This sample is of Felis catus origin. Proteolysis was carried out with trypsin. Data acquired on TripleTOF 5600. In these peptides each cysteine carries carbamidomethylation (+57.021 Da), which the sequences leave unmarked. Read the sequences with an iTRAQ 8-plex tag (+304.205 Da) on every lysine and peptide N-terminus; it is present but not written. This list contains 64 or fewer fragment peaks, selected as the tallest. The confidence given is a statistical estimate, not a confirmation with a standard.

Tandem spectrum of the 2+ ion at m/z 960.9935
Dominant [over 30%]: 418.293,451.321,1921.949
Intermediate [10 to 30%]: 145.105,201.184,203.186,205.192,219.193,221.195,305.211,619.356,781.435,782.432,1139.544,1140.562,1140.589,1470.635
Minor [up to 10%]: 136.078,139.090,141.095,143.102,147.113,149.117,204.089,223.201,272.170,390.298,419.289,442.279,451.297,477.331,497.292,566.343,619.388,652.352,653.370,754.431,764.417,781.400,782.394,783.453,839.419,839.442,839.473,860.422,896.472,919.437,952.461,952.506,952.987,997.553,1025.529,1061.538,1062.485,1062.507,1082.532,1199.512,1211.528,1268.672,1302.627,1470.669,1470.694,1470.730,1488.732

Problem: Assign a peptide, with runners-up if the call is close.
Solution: ISNYGWDQSDK
Match confidence: 99%

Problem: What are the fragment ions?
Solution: 451.321 is y1, 418.293 is b1, 1139.544 is y7, 782.432 is b4, 305.211 is tag ion, 619.356 is b3, 1140.562 is b7, 781.435 is y4, 653.370 is y3, 839.442 is b5, 390.298 is a1, 1025.529 is b6, 754.431 is a4, 1470.669 is b10, 136.078 is Imm-Y, 764.417 is b4-H2O, 896.472 is y5, 566.343 is y2, 1302.627 is y8, 477.331 is a2, 1082.532 is y6

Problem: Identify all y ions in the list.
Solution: y1, y2, y3, y4, y5, y6, y7 and y8.

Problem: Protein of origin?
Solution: Calcyclin-binding protein (CACYBP, A0ABI7WFD6), residues 88 to 98.